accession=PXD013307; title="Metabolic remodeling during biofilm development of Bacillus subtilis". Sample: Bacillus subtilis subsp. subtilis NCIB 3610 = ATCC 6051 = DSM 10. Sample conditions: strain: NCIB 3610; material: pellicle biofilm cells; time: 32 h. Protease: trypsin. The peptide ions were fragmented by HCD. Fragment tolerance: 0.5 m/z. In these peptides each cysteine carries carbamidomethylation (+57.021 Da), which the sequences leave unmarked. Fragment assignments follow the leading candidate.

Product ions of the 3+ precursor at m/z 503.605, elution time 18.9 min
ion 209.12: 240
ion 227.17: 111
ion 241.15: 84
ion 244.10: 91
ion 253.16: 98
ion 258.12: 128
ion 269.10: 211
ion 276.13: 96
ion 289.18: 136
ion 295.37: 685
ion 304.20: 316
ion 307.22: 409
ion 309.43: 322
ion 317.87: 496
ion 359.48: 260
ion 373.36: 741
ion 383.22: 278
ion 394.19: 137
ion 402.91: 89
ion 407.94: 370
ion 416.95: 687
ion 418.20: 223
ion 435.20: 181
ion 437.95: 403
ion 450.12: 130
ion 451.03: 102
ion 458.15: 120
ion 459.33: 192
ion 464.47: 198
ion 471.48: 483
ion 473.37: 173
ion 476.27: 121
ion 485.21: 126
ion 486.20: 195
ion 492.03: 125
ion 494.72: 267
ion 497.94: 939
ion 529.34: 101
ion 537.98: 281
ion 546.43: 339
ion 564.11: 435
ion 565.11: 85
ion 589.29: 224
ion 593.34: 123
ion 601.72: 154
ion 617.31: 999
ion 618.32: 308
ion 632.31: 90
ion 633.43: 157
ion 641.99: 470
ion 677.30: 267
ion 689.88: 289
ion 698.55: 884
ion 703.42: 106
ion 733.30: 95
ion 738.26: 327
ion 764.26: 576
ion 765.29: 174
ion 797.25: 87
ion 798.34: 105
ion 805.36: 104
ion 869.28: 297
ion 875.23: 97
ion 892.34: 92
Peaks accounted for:
m/z 307.22: y2
m/z 435.20: y3
m/z 564.11: y4
m/z 677.30: y5
m/z 764.26: y6
m/z 892.34: y7
m/z 641.99: y10++
m/z 698.55: y11++
m/z 227.17: b2
m/z 383.22: b3
m/z 617.31: b5
m/z 309.43: b5++
m/z 373.36: b6++
m/z 416.95: b7++
m/z 473.37: b8++
m/z 537.98: b9++
m/z 601.72: b10++
m/z 209.12: b2-H2O
m/z 589.29: a5
m/z 497.94: precursor-H2O+++
m/z 565.11: y4 13C
m/z 618.32: b5 13C
m/z 765.29: y6 13C
Candidates: {"ILRPHQSIEQCK": "99%"}
Elemental formula: C64H109N21O19S
Calculated monoisotopic mass: 1507.7929 Da
Matched intensity: 52%
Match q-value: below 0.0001
Taxon: Bacillus subtilis
Stretches of unproven order: P4-H5, C11-K12